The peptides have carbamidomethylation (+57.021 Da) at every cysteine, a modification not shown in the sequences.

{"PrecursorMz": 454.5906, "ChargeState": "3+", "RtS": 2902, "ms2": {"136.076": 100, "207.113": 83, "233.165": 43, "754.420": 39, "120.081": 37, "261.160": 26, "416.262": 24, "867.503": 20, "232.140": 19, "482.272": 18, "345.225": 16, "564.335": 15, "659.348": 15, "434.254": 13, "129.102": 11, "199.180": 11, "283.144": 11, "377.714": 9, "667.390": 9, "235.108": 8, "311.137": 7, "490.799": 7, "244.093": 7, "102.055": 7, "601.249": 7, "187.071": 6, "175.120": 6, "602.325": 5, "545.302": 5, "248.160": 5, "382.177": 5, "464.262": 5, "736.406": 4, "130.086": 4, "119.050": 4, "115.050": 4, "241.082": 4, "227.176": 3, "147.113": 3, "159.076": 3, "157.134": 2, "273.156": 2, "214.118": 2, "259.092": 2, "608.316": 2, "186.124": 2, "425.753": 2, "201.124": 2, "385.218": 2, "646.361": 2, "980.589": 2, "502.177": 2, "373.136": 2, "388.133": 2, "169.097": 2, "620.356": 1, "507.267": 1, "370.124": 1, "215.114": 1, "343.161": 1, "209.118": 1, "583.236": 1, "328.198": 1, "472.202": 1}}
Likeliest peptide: AYFLISGKPHTK - secure, 99%
Chemical formula: C65H100N16O16
Calculated monoisotopic mass: 1360.7503 Da
Precursor error: -0.3 ppm
Intensity explained: 76%
Bond coverage: 9 of 11
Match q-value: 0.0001
Residues the ladder does not order: A1-Y2, G7-K8
What each peak is:
147.113: y1
248.160: y2
385.218: y3
482.272: y4
667.390: y6
754.420: y7
377.714: y7++
867.503: y8
434.254: y8++
980.589: y9
490.799: y9++
564.335: y10++
235.108: b2
382.177: b3
129.102: y1-H2O
130.086: y1-NH3
464.262: y4-H2O
736.406: y7-H2O
207.113: a2
186.124: int GK
199.180: int LI-CO
201.124: int IS
227.176: int LI
233.165: int FL-CO
261.160: int FL
273.156: int SGK
283.144: int YF-CO
311.137: int YF
120.081: imm. F
136.076: imm. Y

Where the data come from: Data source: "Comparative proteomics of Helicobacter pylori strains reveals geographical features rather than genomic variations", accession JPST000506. The sample: organism: Helicobacter pylori. Protein cleavage by trypsin.